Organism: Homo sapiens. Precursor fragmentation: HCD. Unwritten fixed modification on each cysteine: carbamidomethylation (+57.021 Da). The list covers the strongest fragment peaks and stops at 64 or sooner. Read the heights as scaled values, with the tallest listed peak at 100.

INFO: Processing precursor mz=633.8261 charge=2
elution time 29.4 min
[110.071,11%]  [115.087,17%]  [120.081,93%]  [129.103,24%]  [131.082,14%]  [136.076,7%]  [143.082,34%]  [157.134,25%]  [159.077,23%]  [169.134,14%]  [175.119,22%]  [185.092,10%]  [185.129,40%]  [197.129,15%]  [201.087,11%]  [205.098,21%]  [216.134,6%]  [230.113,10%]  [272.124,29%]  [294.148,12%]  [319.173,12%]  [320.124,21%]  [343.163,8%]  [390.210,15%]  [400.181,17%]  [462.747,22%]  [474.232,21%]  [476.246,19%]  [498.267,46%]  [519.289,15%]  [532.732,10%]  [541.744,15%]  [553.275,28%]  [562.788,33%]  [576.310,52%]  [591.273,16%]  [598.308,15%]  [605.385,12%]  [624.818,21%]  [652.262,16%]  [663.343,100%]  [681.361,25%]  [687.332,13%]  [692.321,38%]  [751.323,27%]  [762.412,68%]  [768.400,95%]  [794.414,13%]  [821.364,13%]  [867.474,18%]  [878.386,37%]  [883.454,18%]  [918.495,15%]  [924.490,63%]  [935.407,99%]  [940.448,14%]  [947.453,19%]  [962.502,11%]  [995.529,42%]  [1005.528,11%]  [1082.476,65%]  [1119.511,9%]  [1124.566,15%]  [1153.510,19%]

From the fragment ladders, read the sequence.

Precursor: m/z 633.8261; charge: 2+; neutral mass: 1265.638 Da.

We read the y series from the C-terminus, starting from water plus a proton (19.018):
y1 175.119: +156.101 = R
y ion 390.210: +215.091 = a gap that could be N + T, or Q + S
y ion 553.275: +163.065 = Y
y ion 681.361: +128.086 = K
y ion 768.400: +87.039 = S
y ion 867.474: +99.074 = V
y ion 924.490: +57.016 = G
y ion 995.529: +71.039 = A
y ion 1124.566: +129.037 = E
Going from the last y ion to the whole peptide (MH+): 142.08 = maybe A + A

b ions in order from the N-terminus, measured from a proton (1.007):
b2 143.082: +142.075 = maybe A + A
b3 272.124: +129.042 = E
b4 343.163: +71.039 = A
b5 400.181: +57.018 = G

Reading, N- to C-terminus: [gap 142.075]EAGVSKY[gap 215.091]R (unresolved stretches are given as masses).

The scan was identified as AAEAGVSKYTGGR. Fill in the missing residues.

- AA: calculated 142.074, observed 142.075
- TGG: calculated 215.091, observed 215.091
Calculated mass 1265.636 Da; observed 1265.638 Da.

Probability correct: 99%
Interpreted peaks: 768.40 y7; 924.49 y9; 498.27 y10++; 995.53 y10; 143.08 b2; 562.79 y11++; 272.12 b3; 553.28 y5; 681.36 y6; 462.75 y9++; 175.12 y1; 624.82 precursor-H2O++; 867.47 y8; 400.18 b5; 115.09 a2; 598.31 y12++; 1124.57 y11; 390.21 y4; 343.16 b4; 136.08 immonium Y